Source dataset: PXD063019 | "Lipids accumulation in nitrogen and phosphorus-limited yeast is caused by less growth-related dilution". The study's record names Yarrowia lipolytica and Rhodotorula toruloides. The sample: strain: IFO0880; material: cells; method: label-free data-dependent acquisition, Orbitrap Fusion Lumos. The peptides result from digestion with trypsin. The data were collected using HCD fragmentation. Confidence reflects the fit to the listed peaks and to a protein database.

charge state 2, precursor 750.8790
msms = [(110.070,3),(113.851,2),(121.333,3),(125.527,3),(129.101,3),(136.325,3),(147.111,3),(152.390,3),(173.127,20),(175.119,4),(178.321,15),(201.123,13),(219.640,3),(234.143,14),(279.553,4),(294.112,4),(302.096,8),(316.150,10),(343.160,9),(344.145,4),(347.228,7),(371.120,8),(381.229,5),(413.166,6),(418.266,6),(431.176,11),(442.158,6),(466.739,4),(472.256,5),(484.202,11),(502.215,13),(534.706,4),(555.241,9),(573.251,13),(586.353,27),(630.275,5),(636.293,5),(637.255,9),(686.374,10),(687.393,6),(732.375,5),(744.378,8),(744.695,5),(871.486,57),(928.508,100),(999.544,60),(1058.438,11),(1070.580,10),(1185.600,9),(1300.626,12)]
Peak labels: 147.111: y1 +K | 234.143: y2 +S | 347.228: y3 +L | 418.266: y4 +A | 586.353: y6 +PA | 687.393: y7 +T | 871.486: y9 +PS | 928.508: y10 +G | 999.544: y11 +A | 1070.580: y12 +A | 1185.600: y13 +D | 1300.626: y14 +D | 201.123: b2 +SL | 316.150: b3 +D | 431.176: b4 +D | 502.215: b5 +A | 573.251: b6 +A | 630.275: b7 +G | 129.101: y1-H2O | 413.166: b4-H2O | 484.202: b5-H2O | 555.241: b6-H2O | 173.127: a2 | 302.096: int. DDA | 343.160: int. GPST | 344.145: int. LDD
ID: SLDDAAGPSTPAALSK - almost certain
Modifications: none; Chemical formula: C63H105N17O25; Calculated monoisotopic mass: 1499.7468 Da; Error: -2.2 ppm; Intensity explained: 78%; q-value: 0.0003; Measured neutral mass: 1499.743 Da